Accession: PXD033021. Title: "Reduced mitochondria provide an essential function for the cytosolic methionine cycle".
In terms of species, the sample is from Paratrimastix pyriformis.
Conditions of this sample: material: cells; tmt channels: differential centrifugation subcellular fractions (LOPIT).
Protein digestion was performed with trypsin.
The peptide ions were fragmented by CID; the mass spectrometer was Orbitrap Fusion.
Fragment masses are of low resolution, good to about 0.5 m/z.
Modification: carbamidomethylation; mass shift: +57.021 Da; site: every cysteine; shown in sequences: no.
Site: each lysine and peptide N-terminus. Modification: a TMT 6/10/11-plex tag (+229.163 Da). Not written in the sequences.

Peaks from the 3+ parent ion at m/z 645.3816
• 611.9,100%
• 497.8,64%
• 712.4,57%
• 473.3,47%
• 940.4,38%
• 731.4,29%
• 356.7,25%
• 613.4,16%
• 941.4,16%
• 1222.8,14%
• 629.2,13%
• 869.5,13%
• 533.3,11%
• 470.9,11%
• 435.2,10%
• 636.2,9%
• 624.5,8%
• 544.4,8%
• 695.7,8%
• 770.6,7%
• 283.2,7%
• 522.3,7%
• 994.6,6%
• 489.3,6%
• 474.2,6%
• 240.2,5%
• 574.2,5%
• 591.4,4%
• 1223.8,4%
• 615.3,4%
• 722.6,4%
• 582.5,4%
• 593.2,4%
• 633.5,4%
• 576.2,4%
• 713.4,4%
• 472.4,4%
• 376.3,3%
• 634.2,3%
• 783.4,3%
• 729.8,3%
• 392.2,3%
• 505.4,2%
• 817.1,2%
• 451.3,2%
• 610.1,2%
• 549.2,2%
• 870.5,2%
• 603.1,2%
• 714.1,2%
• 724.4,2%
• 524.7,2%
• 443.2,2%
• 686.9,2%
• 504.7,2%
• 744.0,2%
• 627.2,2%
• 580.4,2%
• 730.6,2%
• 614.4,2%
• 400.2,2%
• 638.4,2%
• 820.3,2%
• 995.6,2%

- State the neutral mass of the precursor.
  It is 1933.123 Da, since (m/z − 1.00728) × 3 gives that value.

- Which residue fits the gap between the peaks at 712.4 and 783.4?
  The residue matching the gap of 71.0 is alanine (A), residue mass 71.0.

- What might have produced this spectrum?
  NVMPVVAPNAPAAPK [very high]

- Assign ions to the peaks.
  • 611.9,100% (b(10)++)
• 497.8,64% (y(8)++)
• 712.4,57% (y(5))
• 473.3,47% (y(2))
• 940.4,38% (b(7))
• 731.4,29% (b(13)++)
• 356.7,25% (y(5)++)
• 613.4,16% (?)
• 941.4,16% (b(7) M+1)
• 1222.8,14% (b(10))
• 629.2,13% (?)
• 869.5,13% (b(6))
• 533.3,11% (y(9)++)
• 470.9,11% (b(7)++)
• 435.2,10% (b(6)++)
• 636.2,9% (?)
• 624.5,8% (?)
• 544.4,8% (y(3))
• 695.7,8% (?)
• 770.6,7% (?)
• 283.2,7% (?)
• 522.3,7% (?)
• 994.6,6% (y(8))
• 489.3,6% (?)
• 474.2,6% (y(2) M+1)
• 240.2,5% (?)
• 574.2,5% (b(3))
• 591.4,4% (?)
• 1223.8,4% (b(10) M+1)
• 615.3,4% (y(4))
• 722.6,4% (b(13)-H2O++)
• 582.5,4% (?)
• 593.2,4% (?)
• 633.5,4% (?)
• 576.2,4% (b(9)++)
• 713.4,4% (y(5) M+1)
• 472.4,4% (?)
• 376.3,3% (y(1))
• 634.2,3% (?)
• 783.4,3% (y(6))
• 729.8,3% (?)
• 392.2,3% (y(6)++)
• 505.4,2% (?)
• 817.1,2% (?)
• 451.3,2% (?)
• 610.1,2% (?)
• 549.2,2% (?)
• 870.5,2% (b(6) M+1)
• 603.1,2% (?)
• 714.1,2% (?)
• 724.4,2% (?)
• 524.7,2% (?)
• 443.2,2% (?)
• 686.9,2% (?)
• 504.7,2% (?)
• 744.0,2% (?)
• 627.2,2% (?)
• 580.4,2% (?)
• 730.6,2% (?)
• 614.4,2% (?)
• 400.2,2% (?)
• 638.4,2% (?)
• 820.3,2% (?)
• 995.6,2% (y(8) M+1)

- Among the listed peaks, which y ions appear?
  y1, y2, y3, y4, y5, y6, y8 and y9.

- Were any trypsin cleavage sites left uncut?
  No, none.

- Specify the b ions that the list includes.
  b3, b6, b7, b9, b10 and b13.